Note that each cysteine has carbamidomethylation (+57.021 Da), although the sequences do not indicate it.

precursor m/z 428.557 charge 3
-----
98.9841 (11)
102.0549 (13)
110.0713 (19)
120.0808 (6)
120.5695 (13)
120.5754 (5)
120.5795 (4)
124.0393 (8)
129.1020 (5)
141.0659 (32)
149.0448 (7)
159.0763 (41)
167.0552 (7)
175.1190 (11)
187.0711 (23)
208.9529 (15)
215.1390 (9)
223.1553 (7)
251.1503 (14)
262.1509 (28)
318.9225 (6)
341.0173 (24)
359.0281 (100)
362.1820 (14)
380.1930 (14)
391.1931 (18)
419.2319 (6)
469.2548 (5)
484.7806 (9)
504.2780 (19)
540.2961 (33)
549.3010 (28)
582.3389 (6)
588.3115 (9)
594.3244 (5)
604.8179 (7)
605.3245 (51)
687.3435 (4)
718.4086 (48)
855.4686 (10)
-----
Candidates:
1) GEEIHLTLESR: 99%
Modified residues: none
Theoretical neutral mass: 1282.6517 Da
Measured neutral mass: 1282.649 Da
Order not shown by the fragments: G1-E2
Identified fragments: 605.3245 y5; 718.4086 y6; 159.0763 a2; 540.2961 y9-H2O²⁺; 549.3010 y9²⁺; 262.1509 y2; 187.0711 b2; 504.2780 y4; 110.0713 immonium H; 391.1931 y3; 380.1930 internal EIH; 251.1503 internal IH; 362.1820 internal EIH-H2O; 102.0549 immonium E; 175.1190 y1; 855.4686 y7; 484.7806 y8²⁺; 215.1390 internal LT; 604.8179 y10-H2O²⁺; 223.1553 internal IH-CO; 419.2319 y7-H2O²⁺

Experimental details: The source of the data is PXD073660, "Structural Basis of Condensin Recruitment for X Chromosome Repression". The analysed material came from Caenorhabditis elegans. The sample: treatment: BS3 cross-linking; dose: 0.5 mM BS3; extract: in-gel trypsin digest of cross-linked bands. The peptides come from proteins digested with trypsin. The instrument used was Orbitrap Ascend.